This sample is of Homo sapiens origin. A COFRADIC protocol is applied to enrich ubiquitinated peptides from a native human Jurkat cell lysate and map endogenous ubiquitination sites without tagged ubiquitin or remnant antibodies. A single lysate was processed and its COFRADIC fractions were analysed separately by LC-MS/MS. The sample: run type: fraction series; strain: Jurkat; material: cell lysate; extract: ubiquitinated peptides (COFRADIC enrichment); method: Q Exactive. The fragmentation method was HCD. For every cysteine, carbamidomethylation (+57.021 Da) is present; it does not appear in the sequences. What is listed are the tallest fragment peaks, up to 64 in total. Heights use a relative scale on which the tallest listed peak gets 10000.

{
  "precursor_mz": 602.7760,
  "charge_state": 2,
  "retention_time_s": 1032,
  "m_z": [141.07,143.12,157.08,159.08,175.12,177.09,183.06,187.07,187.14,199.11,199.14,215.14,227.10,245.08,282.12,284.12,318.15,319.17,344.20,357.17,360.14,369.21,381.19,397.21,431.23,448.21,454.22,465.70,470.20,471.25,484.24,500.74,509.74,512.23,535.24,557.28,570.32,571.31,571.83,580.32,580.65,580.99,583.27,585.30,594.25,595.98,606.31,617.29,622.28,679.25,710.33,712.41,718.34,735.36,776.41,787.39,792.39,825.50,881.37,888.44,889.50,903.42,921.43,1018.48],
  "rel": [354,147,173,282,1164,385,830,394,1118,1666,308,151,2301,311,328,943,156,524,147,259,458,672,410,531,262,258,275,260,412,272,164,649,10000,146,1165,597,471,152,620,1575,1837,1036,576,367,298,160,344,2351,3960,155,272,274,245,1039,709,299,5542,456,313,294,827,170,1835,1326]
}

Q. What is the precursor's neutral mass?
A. From (m/z − 1.00728) × 2 we get 1203.537 Da.

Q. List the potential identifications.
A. {"ADPEGLSSESGR": "99%"}

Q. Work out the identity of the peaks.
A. {"159.08": "a2", "175.12": "y1", "187.07": "b2", "199.11": "internal-PE-CO", "227.10": "internal-PE", "284.12": "b3", "319.17": "y3", "397.21": "internal-PEGL", "448.21": "y4", "500.74": "y10-H2O++", "509.74": "y10++", "535.24": "y5", "583.27": "b6", "622.28": "y6", "718.34": "y7-NH3", "735.36": "y7", "792.39": "y8", "903.42": "y9-H2O", "921.43": "y9", "1018.48": "y10"}

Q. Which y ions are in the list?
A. y1, y3, y4, y5, y6, y7, y8, y9 and y10.

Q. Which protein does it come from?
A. Microtubule-associated protein 1A (MAP1A, P78559), residues 2580 to 2591.